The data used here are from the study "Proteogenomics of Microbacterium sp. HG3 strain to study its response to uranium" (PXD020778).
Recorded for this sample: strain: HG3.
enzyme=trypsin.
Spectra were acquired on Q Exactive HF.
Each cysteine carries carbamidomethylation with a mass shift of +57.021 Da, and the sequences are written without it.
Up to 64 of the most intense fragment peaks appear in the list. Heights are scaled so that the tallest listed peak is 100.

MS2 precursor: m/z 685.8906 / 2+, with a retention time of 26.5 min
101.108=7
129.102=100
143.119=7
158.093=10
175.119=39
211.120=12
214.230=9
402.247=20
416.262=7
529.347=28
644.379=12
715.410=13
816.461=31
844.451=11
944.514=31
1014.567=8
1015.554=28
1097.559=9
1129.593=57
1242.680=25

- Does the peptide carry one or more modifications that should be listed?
  No modification to report.

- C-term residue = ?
  Arginine [R].

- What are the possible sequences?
  KLNAQTADLLQR
Confidence: very strong

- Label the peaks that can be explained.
  a1 at 101.11 | y1-NH3 at 158.09 | y1 at 175.12 | y3 at 416.26 | y4 at 529.35 | y5 at 644.38 | y6 at 715.41 | y7 at 816.46 | y8 at 944.51 | y9 at 1015.55 | y10 at 1129.59 | y11 at 1242.68

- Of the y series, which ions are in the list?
  y1, y3, y4, y5, y6, y7, y8, y9, y10 and y11.

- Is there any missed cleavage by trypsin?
  1, located after K1.